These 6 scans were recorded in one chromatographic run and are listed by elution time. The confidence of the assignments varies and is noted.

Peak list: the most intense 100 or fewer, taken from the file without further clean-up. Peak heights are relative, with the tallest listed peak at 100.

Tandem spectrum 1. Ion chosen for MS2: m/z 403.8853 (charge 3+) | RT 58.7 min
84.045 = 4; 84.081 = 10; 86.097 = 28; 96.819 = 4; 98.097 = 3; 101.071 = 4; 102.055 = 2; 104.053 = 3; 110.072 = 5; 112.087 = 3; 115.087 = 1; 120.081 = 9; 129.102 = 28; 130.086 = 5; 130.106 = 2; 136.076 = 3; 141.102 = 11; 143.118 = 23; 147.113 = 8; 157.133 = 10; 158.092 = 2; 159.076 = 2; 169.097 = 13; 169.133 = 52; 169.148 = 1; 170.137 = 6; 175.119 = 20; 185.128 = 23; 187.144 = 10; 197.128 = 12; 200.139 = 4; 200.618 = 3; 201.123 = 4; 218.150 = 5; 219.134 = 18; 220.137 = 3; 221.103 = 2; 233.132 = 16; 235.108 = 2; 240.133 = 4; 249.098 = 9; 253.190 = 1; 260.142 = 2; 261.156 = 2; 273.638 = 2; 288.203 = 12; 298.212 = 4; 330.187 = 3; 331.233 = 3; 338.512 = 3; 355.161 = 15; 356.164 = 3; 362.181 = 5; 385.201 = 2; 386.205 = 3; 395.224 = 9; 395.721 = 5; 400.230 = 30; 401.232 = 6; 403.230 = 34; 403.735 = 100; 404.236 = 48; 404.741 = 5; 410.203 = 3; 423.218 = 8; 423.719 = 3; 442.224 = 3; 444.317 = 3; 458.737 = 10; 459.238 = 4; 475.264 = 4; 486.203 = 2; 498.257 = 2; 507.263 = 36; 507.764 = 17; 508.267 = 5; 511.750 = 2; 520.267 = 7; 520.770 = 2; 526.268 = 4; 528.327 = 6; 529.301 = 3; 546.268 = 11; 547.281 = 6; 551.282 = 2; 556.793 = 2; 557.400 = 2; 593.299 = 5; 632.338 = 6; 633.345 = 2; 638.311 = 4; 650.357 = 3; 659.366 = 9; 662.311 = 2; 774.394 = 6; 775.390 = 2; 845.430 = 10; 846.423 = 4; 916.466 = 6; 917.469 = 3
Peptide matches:
  PVPAADMKPGAR	99%
Termini: one end was not made by the enzyme
Fragment matches:
mz,ion
175.119,y1
400.230,y4
200.618,y4^2
528.327,y5
659.366,y6
330.187,y6^2
774.394,y7
845.430,y8
423.218,y8^2
916.466,y9
458.737,y9^2
507.263,y10^2
338.512,y10^3
556.793,y11^2
197.128,b2
551.282,b6
158.092,y1-NH3
498.257,y10-H2O^2
169.133,a2
240.133,internal-PAA
355.161,internal-PAAD
486.203,internal-PAADM
84.081,imm K-NH3
104.053,imm M
112.087,imm R-NH3
170.137,a2 M+1
356.164,internal-PAAD M+1
401.232,y4 M+1
423.719,y8^2 M+1
459.238,y9^2 M+1
507.764,y10^2 M+1
508.267,y10^2 M+2
775.390,y7 M+1
917.469,y9 M+1

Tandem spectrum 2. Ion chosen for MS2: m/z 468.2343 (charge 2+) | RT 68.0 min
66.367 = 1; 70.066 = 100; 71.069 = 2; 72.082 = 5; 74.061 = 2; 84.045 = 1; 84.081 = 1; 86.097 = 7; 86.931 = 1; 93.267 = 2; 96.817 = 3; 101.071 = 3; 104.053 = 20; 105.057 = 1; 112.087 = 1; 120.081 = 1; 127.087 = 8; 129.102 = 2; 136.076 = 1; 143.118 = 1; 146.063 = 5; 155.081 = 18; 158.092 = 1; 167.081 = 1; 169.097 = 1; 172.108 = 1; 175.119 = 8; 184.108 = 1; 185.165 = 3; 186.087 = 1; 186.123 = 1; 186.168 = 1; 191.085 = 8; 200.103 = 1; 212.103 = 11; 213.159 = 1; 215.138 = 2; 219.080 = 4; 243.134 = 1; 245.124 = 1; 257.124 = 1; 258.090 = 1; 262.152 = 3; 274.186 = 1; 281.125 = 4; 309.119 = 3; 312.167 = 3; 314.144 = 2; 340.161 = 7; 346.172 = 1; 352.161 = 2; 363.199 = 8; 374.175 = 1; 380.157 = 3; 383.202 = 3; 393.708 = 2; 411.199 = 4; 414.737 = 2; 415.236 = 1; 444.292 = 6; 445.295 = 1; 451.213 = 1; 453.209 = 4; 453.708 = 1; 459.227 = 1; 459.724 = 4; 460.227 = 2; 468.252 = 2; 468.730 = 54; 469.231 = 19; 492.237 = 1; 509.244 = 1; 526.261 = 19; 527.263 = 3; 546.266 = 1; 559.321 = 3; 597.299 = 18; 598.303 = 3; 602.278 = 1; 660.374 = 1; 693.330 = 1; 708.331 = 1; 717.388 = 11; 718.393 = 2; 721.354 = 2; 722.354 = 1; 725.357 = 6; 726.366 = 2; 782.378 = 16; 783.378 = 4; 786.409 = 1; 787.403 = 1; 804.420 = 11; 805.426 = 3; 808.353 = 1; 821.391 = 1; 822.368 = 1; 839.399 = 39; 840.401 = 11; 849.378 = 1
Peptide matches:
  MSGTDGLVR	90%
Termini: one end was not made by the enzyme
Fragment matches:
mz,ion
175.119,y1
274.186,y2
444.292,y4
559.321,y5
717.388,y7
804.420,y8
219.080,b2
158.092,y1-NH3
786.409,y8-H2O
393.708,y8-H2O^2
258.090,b3-H2O
191.085,a2
459.227,precursor-H2O^2
459.724,precursor-NH3^2
72.082,imm V
74.061,imm T
86.097,imm L/I
104.053,imm M
112.087,imm R-NH3
105.057,imm M M+1
445.295,y4 M+1
460.227,precursor-NH3^2 M+1
718.393,y7 M+1
805.426,y8 M+1

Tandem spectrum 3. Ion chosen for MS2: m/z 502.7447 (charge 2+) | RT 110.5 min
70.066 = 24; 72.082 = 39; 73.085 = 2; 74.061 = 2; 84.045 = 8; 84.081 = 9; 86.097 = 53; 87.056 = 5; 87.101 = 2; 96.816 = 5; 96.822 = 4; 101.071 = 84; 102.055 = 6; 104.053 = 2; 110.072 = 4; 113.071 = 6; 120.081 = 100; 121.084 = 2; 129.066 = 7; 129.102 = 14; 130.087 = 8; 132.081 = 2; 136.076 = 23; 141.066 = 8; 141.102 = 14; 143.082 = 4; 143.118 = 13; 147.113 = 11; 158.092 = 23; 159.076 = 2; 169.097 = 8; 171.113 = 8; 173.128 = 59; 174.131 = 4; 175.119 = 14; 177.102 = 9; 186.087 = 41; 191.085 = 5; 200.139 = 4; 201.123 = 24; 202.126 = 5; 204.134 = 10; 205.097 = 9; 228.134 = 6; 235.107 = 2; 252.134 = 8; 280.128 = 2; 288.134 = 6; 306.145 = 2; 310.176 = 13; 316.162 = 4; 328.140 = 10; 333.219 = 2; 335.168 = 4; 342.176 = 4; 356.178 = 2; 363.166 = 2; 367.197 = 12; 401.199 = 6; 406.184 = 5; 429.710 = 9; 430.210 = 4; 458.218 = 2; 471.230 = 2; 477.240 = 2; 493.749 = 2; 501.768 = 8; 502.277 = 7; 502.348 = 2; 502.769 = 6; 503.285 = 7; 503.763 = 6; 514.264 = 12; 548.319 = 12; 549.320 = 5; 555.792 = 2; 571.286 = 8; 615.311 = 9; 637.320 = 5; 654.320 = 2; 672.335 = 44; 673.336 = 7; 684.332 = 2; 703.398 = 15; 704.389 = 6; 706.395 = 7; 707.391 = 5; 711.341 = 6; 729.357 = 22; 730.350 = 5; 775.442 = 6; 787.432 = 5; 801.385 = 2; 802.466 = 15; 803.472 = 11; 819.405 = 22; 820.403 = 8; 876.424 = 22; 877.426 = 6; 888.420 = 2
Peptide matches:
  (+57.02)-AGFGTGFYK	65%
Fragment matches:
mz,ion
147.113,y1
310.176,y2
514.264,y4
615.311,y5
672.335,y6
819.405,y7
876.424,y8
129.066,b1
186.087,b2
129.102,y1-H2O
130.087,y1-NH3
654.320,y6-H2O
401.199,y7-H2O^2
429.710,y8-H2O^2
101.071,a1
158.092,a2
141.066,internal-GT-H2O
159.076,internal-GT
177.102,internal-GF-CO
205.097,internal-GF
288.134,internal-FGT-H2O
306.145,internal-FGT
363.166,internal-GFGT
74.061,imm T
84.081,imm K-NH3
120.081,imm F
136.076,imm Y
121.084,imm F M+1
430.210,y8-H2O^2 M+1
673.336,y6 M+1
820.403,y7 M+1
877.426,y8 M+1

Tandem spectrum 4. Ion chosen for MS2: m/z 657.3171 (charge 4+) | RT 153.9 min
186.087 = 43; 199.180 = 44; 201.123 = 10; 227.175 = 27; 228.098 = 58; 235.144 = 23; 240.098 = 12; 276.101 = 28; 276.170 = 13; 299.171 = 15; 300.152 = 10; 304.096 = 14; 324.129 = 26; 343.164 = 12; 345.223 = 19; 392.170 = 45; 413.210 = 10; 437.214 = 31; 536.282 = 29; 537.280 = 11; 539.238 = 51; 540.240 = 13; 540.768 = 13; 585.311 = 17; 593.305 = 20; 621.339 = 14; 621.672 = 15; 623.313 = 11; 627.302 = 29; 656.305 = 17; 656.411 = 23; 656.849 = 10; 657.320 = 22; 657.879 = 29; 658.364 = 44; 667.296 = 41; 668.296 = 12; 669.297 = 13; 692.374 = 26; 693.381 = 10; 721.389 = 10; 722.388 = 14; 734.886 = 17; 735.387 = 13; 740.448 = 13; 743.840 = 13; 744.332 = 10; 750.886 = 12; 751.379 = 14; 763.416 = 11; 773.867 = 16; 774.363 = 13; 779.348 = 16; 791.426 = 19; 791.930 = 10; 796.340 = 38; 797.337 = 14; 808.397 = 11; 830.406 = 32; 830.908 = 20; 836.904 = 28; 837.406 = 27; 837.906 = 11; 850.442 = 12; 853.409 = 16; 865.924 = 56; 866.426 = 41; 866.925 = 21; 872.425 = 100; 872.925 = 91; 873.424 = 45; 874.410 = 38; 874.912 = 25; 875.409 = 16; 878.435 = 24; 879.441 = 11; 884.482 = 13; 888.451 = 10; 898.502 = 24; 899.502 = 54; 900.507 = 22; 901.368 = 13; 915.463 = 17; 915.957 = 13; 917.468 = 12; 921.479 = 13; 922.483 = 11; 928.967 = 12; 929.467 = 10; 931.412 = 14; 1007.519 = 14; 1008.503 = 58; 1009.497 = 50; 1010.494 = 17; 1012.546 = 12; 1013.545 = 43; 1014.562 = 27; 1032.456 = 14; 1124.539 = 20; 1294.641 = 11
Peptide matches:
  DAHLVGVADPDGDRGALAVEQFGC(+57.02)R isolated at M+1	99%
Fragment matches:
mz,ion
392.170,y3
539.238,y4
667.296,y5
796.340,y6
874.410,y16^2
324.129,b3
437.214,b4
536.282,b5
593.305,b6
692.374,b7
878.435,b9
773.867,b16^2
830.406,b17^2
865.924,b18^2
915.463,b19^2
850.442,a9
300.152,internal-AVE
540.240,y4 M+1
668.296,y5 M+1
693.381,b7 M+1
774.363,b16^2 M+1
797.337,y6 M+1
830.908,b17^2 M+1
866.426,b18^2 M+1
866.925,b18^2 M+2
874.912,y16^2 M+1
875.409,y16^2 M+2
879.441,b9 M+1
915.957,b19^2 M+1

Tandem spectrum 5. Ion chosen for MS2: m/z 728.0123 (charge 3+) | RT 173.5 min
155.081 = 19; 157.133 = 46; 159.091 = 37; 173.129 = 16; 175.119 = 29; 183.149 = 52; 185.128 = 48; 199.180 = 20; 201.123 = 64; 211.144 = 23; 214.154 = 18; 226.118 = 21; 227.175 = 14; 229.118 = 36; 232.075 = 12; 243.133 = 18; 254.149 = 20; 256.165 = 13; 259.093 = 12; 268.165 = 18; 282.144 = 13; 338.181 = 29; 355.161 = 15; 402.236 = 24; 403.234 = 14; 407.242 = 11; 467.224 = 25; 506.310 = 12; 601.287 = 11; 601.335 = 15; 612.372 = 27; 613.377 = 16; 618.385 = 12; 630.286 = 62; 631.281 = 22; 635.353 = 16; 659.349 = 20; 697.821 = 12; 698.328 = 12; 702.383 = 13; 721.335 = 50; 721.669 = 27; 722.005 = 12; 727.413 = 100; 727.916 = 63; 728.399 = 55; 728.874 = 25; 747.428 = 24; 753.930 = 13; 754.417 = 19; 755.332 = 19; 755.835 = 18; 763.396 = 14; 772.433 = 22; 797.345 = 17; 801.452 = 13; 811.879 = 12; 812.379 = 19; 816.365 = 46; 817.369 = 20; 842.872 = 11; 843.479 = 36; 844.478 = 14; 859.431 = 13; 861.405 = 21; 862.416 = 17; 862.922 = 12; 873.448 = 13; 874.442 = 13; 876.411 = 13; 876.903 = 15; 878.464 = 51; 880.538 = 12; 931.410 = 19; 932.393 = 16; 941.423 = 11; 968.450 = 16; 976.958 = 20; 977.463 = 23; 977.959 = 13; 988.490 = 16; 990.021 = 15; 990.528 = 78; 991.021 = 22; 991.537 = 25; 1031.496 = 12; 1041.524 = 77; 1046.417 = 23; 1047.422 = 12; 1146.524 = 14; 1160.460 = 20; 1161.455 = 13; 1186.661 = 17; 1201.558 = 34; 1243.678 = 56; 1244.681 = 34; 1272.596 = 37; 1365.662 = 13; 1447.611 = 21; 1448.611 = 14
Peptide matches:
  VEGLVHVSSLNDDWYEYR isolated at M+1	99%
Fragment matches:
mz,ion
175.119,y1
338.181,y2
467.224,y3
630.286,y4
816.365,y5
1046.417,y7
1160.460,y8
1447.611,y11
976.958,y16^2
229.118,b2
635.353,b6
1365.662,b13
968.450,y16-NH3^2
201.123,a2
407.242,internal-GLVH
159.091,imm W
817.369,y5 M+1
977.463,y16^2 M+1
977.959,y16^2 M+2
1047.422,y7 M+1
1161.455,y8 M+1
1448.611,y11 M+1

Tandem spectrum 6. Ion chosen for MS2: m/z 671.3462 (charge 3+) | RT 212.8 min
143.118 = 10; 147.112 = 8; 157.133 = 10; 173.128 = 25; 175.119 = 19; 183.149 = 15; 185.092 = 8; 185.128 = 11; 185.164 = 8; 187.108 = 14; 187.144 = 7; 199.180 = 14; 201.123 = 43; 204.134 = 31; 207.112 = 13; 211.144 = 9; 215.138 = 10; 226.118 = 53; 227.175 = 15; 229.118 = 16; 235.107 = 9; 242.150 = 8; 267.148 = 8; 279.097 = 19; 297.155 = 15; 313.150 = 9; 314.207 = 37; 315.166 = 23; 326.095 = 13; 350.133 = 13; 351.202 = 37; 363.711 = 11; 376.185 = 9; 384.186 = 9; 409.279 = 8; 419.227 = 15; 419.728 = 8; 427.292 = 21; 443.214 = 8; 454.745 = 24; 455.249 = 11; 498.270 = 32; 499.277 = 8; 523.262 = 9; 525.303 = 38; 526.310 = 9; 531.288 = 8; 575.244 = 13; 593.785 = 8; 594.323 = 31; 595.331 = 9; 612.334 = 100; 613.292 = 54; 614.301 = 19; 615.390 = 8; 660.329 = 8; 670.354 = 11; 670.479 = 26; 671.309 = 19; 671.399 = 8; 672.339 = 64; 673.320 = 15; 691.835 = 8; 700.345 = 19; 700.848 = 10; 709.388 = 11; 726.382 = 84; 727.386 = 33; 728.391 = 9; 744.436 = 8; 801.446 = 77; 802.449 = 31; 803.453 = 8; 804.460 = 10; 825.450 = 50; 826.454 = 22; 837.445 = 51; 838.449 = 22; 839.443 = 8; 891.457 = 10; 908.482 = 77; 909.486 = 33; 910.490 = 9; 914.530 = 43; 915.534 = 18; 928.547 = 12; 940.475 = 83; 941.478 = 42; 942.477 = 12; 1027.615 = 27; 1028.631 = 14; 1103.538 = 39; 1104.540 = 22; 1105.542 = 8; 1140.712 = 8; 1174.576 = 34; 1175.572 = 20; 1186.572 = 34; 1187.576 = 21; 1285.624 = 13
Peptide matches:
  KGEPISPQAYDVLDFFGK isolated at M+1	99%
Fragment matches:
mz,ion
147.112,y1
204.134,y2
351.202,y3
498.270,y4
613.292,y5
726.382,y6
825.450,y7
940.475,y8
1103.538,y9
1174.576,y10
700.345,y12^2
315.166,b3
525.303,b5
612.334,b6
709.388,b7
837.445,b8
419.227,b8^2
908.482,b9
454.745,b9^2
1186.572,b11
593.785,b11^2
187.108,y2-NH3
691.835,y12-NH3^2
297.155,b3-H2O
594.323,b6-H2O
891.457,b9-NH3
173.128,internal-IS-CO
183.149,internal-PI-CO
185.092,internal-SP
201.123,internal-IS
207.112,internal-AY-CO
211.144,internal-PI
226.118,internal-PQ
229.118,internal-LD
235.107,internal-AY
279.097,internal-YD
313.150,internal-SPQ
350.133,internal-AYD
376.185,internal-LDF
384.186,internal-SPQA
443.214,internal-DVLD
575.244,internal-PQAYD
419.728,b8^2 M+1
455.249,b9^2 M+1
499.277,y4 M+1
526.310,b5 M+1
595.331,b6-H2O M+1
614.301,y5 M+1
700.848,y12^2 M+1
727.386,y6 M+1
728.391,y6 M+2
826.454,y7 M+1
838.449,b8 M+1
909.486,b9 M+1
910.490,b9 M+2
941.478,y8 M+1
942.477,y8 M+2
1104.540,y9 M+1
1105.542,y9 M+2
1175.572,y10 M+1
1187.576,b11 M+1

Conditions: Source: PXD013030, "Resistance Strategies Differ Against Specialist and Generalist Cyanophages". Sample details: organism: Synechococcus; treatment: uninfected. The protein sample was treated with trypsin for digestion. MS instrument: Q Exactive | fragmentation: HCD.